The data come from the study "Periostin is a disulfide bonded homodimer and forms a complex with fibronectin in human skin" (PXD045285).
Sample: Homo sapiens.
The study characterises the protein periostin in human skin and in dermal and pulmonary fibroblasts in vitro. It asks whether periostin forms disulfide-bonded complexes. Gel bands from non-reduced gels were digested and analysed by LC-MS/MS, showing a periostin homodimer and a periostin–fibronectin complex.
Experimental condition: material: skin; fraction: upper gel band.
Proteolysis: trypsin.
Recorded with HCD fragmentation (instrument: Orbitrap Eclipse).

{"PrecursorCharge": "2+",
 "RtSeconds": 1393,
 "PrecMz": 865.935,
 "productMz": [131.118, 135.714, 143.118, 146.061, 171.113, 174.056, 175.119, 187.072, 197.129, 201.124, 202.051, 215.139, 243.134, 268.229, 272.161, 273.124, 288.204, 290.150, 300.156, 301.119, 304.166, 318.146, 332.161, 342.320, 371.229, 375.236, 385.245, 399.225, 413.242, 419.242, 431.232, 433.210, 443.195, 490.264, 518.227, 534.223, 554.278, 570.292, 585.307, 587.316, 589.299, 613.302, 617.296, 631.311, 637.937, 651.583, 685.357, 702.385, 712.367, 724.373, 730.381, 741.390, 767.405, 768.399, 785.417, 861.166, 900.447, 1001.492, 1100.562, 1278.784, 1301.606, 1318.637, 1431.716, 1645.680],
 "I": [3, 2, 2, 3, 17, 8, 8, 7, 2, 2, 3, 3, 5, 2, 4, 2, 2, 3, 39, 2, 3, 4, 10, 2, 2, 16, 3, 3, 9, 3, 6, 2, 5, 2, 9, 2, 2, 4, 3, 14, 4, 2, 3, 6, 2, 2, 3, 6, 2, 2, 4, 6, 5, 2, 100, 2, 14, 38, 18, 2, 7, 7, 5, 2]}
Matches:
- LGELW(+31.99)VTDPTPDSLR: 90%
Elemental formula: C76H119N19O27
Theoretical neutral mass: 1729.8523 Da
Backbone bonds with an ion: 12 of 14
From protein: Tenascin-X (TNXB, P22105)
Neutral mass: 1729.855 Da
Residues the ladder does not order: L1-G2, P9-T10
Explained peaks:
m/z 143.118: a2
m/z 171.113: b2
m/z 175.119: y1
m/z 187.072: int(GE)
m/z 201.124: int(VT)
m/z 215.139: int(EL-CO)
m/z 243.134: int(EL)
m/z 272.161: a3
m/z 288.204: y2
m/z 290.150: int(W(+31.99)V-CO)
m/z 300.156: b3
m/z 304.166: int(LW(+31.99)-CO)
m/z 318.146: int(W(+31.99)V)
m/z 332.161: int(LW(+31.99))
m/z 375.236: y3
m/z 385.245: a4
m/z 413.242: b4
m/z 431.232: int(LW(+31.99)V)
m/z 490.264: y4
m/z 518.227: int(GELW(+31.99))
m/z 534.223: int(W(+31.99)VTD)
m/z 570.292: y5-NH3
m/z 587.316: y5
m/z 613.302: b5-H2O
m/z 631.311: b5
m/z 702.385: a6
m/z 712.367: b6-H2O
m/z 730.381: b6
m/z 767.405: y7-H2O
m/z 785.417: y7
m/z 900.447: y8
m/z 1001.492: y9
m/z 1100.562: y10
m/z 1301.606: y11-NH3
m/z 1318.637: y11
m/z 1431.716: y12